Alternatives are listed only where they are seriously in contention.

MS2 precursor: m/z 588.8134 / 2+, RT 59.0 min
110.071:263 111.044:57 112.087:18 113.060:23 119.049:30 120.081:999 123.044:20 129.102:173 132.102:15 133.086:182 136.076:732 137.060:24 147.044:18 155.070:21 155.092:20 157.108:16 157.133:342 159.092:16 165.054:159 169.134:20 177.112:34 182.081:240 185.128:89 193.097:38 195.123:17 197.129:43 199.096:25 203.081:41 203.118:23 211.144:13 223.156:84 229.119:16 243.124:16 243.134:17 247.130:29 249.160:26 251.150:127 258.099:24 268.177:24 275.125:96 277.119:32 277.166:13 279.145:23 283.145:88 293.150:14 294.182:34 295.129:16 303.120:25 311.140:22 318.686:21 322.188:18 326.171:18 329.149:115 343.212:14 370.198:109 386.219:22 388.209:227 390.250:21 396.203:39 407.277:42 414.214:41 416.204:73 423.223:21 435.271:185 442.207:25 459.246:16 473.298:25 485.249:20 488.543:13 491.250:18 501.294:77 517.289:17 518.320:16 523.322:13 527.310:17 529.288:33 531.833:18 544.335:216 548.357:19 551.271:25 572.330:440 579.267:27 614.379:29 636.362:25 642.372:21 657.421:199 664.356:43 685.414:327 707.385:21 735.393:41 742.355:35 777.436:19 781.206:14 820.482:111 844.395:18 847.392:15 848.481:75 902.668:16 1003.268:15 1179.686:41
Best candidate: AILHHLYFY
How sure: 0.99
PTMs: none
Formula: C60H81N13O12
Calculated mass: 1175.6128 Da
Explained intensity: 69%
Bonds covered: 6 of 8
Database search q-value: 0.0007
Source protein: ATP-binding cassette sub-family C member 4 (ABCC4, O15439)
Location: 149-157
Species: Homo sapiens
Order not fixed by the main ion series: A1-I2, L3-H4
Assigned peaks: y1 (182.081), y2 (329.149), y5 (742.355), b2 (185.128), b4 (435.271), b5 (572.330), b6 (685.414), b6^2 (343.212), b7 (848.481), y2-18 (311.140), a2 (157.133), a4 (407.277), a5 (544.335), a6 (657.421), a7 (820.482), internal LH-28 (223.156), internal HH-28 (247.130), internal LH (251.150), internal HH (275.125), internal LHH (388.209), internal HLY (414.214), internal ILHH (501.294), internal HHLY (551.271), immonium H (110.071), immonium F (120.081), immonium Y (136.076)

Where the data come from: The sample was prepared from Homo sapiens. The sample: material: lung tumor tissue; clinical group: non-small cell lung carcinoma; extract: MHC class I immunoprecipitation (W6/32), eluted peptides. No protease step here; the peptides were measured undigested. What were the spectra measured on? orbitrap.